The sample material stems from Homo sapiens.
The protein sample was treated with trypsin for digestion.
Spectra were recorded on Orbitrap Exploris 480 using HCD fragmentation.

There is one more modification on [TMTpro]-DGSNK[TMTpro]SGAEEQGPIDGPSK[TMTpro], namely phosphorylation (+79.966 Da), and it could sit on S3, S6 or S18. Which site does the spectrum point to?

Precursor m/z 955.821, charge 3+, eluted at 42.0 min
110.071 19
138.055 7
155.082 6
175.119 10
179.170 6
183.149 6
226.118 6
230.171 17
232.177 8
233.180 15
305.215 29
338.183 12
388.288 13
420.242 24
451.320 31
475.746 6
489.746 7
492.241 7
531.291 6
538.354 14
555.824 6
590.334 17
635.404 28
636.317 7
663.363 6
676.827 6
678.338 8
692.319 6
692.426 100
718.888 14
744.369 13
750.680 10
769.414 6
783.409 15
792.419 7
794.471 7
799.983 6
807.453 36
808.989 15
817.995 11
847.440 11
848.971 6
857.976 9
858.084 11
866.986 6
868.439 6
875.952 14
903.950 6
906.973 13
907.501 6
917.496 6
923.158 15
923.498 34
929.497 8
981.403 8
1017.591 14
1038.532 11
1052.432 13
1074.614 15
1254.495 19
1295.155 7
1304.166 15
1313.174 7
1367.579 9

It is on S6, making the peptide [TMTpro]-DGSNK[TMTpro]S[Phospho]GAEEQGPIDGPSK[TMTpro]. What is seen for b5++ at 555.824 and b4+ at 678.338 fits S6 and does not fit S3. For y3+ at 635.404, y4+ at 692.426 and y5+ at 807.453, S6 gives a match and placement on S18 gives none.

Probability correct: 99%
Ions assigned: 692.43: y4+, 807.45: y5+, 923.50: precursor-H3PO4+++ 13C, 451.32: y1+, 305.22: whole tag, 635.40: y3+, 420.24: b1+, 590.33: b6-H3PO4++, 783.41: b10-H3PO4++, 923.16: precursor-H3PO4+++, 1074.61: y8+, 718.89: b9-H3PO4++, 538.35: y2+, 1017.59: y7+, 875.95: b12-H3PO4++, 1038.53: b15-H3PO4++, 847.44: b11-H3PO4++, 678.34: b4+, 555.82: b5++, 155.08: int(GP)